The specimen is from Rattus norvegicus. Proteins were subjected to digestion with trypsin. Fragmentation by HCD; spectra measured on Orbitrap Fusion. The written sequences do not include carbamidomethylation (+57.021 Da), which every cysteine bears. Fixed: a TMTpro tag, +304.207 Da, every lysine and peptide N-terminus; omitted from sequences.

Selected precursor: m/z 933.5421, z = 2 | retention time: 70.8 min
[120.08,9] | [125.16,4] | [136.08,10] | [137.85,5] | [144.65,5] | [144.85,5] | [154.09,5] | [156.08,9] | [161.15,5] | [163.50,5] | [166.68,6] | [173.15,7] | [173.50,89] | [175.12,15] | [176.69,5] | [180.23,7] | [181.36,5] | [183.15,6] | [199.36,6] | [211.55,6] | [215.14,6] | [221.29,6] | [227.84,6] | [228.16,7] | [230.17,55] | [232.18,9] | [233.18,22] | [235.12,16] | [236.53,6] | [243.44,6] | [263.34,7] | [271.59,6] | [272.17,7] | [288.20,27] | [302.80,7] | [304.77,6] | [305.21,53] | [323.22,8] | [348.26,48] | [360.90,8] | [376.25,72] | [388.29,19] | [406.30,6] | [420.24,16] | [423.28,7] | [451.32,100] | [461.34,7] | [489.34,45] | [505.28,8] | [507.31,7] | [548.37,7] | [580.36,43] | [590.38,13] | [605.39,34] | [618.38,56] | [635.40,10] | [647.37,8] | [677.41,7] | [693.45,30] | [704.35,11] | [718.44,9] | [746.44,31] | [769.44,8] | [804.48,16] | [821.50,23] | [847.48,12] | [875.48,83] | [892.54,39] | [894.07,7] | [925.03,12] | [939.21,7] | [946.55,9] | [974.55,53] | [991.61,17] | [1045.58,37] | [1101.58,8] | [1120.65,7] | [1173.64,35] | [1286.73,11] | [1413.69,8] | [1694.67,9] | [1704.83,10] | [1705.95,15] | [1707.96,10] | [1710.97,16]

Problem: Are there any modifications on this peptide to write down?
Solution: No, there is none to report.

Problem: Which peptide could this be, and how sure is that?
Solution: ALEQEVAQLEK
How sure: 0.99

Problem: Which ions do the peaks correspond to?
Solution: 451.32 y1; 580.36 y2; 693.45 y3; 821.50 y4; 892.54 y5; 991.61 y6; 1120.65 y7; 376.25 b1; 489.34 b2; 618.38 b3; 746.44 b4; 875.48 b5; 974.55 b6; 1045.58 b7; 1173.64 b8; 1286.73 b9; 804.48 y4-NH3; 348.26 a1; 461.34 a2; 590.38 a3; 718.44 a4; 847.48 a5; 946.55 a6; 925.03 parent-NH3++; 305.21 cleaved tag

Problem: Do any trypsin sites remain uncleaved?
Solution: No missed cleavages.